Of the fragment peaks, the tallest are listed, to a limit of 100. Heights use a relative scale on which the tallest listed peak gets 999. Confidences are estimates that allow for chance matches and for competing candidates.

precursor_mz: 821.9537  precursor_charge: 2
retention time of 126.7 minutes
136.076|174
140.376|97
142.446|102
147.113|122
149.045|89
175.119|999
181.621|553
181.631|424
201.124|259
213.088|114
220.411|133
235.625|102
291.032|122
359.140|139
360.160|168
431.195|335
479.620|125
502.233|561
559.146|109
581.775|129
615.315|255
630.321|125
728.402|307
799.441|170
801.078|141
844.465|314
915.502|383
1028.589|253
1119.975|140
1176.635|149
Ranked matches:
1) (fo)-SMLAALIAAQATALNR	unlikely
2) S(fo)MLAALIAAQATALNR	unlikely
The peaks do not settle the modification site.
Neutral mass: 1641.893 Da
Assignments for the leading candidate: 175.119 [y1+]; 502.233 [b5+]; 915.502 [y9+]; 431.195 [b4+]; 844.465 [y8+]; 728.402 [b7+]; 615.315 [b6+]; 1028.589 [y10+]; 799.441 [b8+]; 360.160 [b3+]

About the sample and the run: organism=Cricetulus griseus. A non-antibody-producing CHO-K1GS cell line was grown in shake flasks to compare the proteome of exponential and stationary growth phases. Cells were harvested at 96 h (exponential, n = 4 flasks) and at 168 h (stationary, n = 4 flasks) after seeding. Recorded for this sample: strain: CHO-K1GS (non-antibody producing); material: cell pellet; medium: CD FortiCHO with 4 mM L-glutamine; treatment: cycloheximide before harvest; dose: 100 µg/ml for 5 min; time: 96 h (exponential phase). The enzyme used for digestion was trypsin. Data were collected with HCD fragmentation on Orbitrap Eclipse.